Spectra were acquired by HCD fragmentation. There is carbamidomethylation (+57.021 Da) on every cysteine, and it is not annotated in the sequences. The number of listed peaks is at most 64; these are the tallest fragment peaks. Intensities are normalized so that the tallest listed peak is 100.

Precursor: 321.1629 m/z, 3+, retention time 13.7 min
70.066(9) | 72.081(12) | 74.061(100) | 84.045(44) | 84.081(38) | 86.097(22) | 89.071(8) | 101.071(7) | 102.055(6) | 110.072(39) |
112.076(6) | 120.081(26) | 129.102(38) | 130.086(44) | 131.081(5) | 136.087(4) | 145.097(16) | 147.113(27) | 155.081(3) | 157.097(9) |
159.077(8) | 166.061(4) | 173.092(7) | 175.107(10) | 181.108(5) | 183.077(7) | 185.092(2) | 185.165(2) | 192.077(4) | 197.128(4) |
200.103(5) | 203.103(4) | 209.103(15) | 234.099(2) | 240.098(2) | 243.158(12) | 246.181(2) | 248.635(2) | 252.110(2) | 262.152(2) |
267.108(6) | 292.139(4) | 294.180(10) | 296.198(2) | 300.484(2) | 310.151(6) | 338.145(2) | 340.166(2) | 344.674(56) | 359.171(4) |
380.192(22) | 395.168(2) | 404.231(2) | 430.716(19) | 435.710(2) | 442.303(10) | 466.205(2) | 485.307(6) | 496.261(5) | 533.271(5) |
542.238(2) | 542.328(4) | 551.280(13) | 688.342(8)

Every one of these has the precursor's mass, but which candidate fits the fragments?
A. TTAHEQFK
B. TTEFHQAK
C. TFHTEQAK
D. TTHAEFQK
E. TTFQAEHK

The peptide is TTAHEQFK (A). A count of matched b and y ions gives 9 for A, 5 for B, 3 for C, 7 for D and 5 for E.

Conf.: almost certain, 99%
Matched peaks:
| m/z | ion |
|---|---|
| 147.11 | y1 |
| 74.06 | y1^2 |
| 294.18 | y2 |
| 551.28 | y4 |
| 688.34 | y5 |
| 344.67 | y5^2 |
| 380.19 | y6^2 |
| 430.72 | y7^2 |
| 203.10 | b2 |
| 129.10 | y1-H2O |
| 130.09 | y1-NH3 |
| 404.23 | y3-H2O |
| 533.27 | y4-H2O |
| 185.09 | b2-H2O |
| 175.11 | a2 |
| 145.10 | internal TA-CO |
| 155.08 | internal TA-H2O |
| 173.09 | internal TA |
| 181.11 | internal AH-CO |
| 209.10 | internal AH |
| 267.11 | internal HE |
| 292.14 | internal TAH-H2O |
| 310.15 | internal TAH |
| 338.15 | internal AHE |
| 395.17 | internal HEQ |
| 466.21 | internal AHEQ |
| 542.24 | internal HEQF |
| 84.05 | Imm-E-H2O |
| 84.08 | Imm-K-NH3 |
| 101.07 | Imm-Q |
| 102.06 | Imm-E |
| 110.07 | Imm-H |
| 120.08 | Imm-F |